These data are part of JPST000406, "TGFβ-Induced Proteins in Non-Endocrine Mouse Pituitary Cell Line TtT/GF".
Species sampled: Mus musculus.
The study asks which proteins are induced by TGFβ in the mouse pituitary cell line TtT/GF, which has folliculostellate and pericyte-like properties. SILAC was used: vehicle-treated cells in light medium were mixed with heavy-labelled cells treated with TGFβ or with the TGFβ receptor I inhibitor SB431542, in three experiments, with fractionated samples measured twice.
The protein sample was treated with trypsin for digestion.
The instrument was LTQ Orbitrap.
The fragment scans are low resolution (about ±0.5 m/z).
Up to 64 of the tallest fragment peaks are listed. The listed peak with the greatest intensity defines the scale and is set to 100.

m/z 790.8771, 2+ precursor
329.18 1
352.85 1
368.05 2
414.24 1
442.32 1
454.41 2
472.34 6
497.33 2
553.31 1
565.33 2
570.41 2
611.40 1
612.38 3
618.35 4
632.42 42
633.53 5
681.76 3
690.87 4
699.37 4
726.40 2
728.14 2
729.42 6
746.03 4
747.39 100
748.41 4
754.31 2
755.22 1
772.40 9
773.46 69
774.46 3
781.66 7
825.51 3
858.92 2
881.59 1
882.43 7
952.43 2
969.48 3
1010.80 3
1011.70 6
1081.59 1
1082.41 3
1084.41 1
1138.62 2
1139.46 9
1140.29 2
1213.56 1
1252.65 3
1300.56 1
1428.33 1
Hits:
#1 AEQLGAEGNVDESQK[Label:13C(6)], probability 99%
PTMs: a heavy SILAC label on K15; Formula: C57[13C]6H103N19O28; Theoretical neutral mass: 1579.7421 Da; Bond coverage: 8 of 14; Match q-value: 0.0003; Protein: Putative RNA-binding protein Luc7-like 1 (Luc7l, Q9CYI4); Taxon: Mus musculus; Observed mass: 1579.740 Da
Annotated peaks:
- 612.38: y5
- 825.51: y7
- 882.43: y8
- 1011.70: y9
- 1082.41: y10
- 1139.46: y11
- 1252.65: y12
- 690.87: y13 2+
- 699.37: b7
- 969.48: b10
- 1140.29: y11 M+1